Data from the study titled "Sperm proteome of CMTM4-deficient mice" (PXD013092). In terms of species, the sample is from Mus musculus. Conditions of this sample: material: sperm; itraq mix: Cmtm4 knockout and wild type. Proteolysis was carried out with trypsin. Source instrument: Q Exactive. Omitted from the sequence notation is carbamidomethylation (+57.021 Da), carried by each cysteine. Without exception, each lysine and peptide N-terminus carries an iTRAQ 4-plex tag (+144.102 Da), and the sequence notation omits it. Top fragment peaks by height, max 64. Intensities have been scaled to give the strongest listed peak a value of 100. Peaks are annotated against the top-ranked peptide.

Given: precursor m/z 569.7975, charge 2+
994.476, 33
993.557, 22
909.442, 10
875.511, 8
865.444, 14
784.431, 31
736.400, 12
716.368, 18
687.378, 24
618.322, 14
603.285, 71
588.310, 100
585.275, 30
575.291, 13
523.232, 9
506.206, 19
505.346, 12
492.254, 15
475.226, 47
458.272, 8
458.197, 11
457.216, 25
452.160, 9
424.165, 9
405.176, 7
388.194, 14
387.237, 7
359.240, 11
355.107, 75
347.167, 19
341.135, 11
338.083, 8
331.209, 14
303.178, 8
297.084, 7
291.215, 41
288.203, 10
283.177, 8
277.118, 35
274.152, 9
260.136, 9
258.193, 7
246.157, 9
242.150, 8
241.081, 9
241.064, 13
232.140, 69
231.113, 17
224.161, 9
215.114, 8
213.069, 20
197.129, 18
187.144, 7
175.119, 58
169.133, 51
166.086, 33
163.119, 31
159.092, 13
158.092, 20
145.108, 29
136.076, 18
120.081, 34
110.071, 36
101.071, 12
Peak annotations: {"175.119": "y1", "120.081": "imm(F)", "145.108": "whole tag", "158.092": "y1-NH3", "865.444": "y7", "736.400": "y6", "359.240": "y3", "288.203": "y2", "246.157": "a1", "274.152": "b1"}
Sequence: EEFTEALR (very likely, 90%)
Elemental formula: C47[13C]3H79N12[15N]O17
Error: +1.5 ppm
Matched intensity: 15%
Bonds covered: 5 of 7
Protein match: Tripeptidyl-peptidase 2 (Tpp2, Q64514)
Location: 1032-1039
Taxon: Mus musculus
Neutral mass: 1137.580 Da
Order not fixed by the main ion series: F3-E5